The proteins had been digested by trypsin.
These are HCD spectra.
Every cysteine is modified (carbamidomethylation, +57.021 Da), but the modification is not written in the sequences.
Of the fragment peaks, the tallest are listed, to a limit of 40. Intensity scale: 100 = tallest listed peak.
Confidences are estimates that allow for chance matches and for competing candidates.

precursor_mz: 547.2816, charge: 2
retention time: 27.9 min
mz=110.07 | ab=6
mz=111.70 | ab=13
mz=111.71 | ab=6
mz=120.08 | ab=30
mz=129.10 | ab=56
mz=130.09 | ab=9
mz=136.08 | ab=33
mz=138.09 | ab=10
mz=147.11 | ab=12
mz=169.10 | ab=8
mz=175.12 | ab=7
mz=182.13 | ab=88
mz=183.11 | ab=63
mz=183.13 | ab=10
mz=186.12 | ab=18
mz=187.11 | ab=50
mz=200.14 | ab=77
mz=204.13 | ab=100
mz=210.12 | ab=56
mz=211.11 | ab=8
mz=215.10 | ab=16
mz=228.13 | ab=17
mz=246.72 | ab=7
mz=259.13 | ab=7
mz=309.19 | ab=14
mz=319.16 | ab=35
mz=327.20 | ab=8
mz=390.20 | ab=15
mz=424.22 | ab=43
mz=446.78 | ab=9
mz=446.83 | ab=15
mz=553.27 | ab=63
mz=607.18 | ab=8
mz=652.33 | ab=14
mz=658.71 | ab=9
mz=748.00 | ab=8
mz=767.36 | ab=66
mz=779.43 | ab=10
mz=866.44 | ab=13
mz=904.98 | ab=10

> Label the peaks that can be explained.
ion	m/z
y2	204.13
a2	200.14
y7	767.36
y5	553.27
y1-18	129.10
b2-18	210.12
y2-17	187.11
b4-18	424.22
y3	319.16
Y immonium	136.08
y2-18	186.12
b2	228.13
int VN(+0.98)	215.10
y4	390.20
b3-18	309.19
y6	652.33
y8	866.44
y1	147.11
y1-17	130.09
b3	327.20
b2-17	211.11

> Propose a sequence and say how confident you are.
QVVN(+0.98)VYADGK
Match probability: 0.99

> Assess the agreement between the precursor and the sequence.
Theory gives m/z 547.2798; the error is then +3.2 ppm.

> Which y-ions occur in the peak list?
y1, y2, y3, y4, y5, y6, y7 and y8.